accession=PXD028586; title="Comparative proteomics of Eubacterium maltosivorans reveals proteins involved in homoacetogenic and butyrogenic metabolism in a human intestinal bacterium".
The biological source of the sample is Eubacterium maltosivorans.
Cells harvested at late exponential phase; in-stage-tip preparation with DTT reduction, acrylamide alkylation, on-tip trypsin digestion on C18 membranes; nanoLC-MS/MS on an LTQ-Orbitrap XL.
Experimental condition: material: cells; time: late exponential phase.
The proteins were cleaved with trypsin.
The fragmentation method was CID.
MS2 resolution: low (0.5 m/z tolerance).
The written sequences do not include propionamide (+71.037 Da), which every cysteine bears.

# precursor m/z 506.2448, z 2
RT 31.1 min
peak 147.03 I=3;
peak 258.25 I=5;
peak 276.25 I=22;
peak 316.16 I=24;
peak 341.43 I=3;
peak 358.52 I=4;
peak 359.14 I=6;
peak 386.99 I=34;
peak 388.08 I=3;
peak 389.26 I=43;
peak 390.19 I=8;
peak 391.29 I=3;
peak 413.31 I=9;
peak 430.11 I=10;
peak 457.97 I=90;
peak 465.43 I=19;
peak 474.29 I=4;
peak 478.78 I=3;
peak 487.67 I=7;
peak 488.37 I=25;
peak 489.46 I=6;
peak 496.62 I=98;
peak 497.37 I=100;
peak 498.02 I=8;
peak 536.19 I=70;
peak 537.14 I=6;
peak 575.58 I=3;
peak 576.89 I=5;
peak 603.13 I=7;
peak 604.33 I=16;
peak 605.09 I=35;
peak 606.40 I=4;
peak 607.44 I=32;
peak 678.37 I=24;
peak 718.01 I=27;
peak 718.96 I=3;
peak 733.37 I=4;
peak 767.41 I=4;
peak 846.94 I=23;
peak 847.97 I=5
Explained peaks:
y1	147.03
y2-H2O	258.25
y2	276.25
b3-H2O	316.16
y3	389.26
y3 iso1	390.19
y7 2+	413.31
precursor-H2O 2+	497.37
y4	536.19
y4 iso1	537.14
y5	607.44
y6	678.37
Proposed peptide: EGM(ox)AAFLEK - confident
Modified residues: oxidation on M3
Elemental formula: C44H70N10O15S
Theoretical neutral mass: 1010.4743 Da
Matched intensity: 43%
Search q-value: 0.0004
Protein match: short-chain-enoyl-CoA hydratase (CPZ25_015200, A0A4P9CAJ7)
Protein's organism: Eubacterium maltosivorans
Stretches of unproven order: E1-G2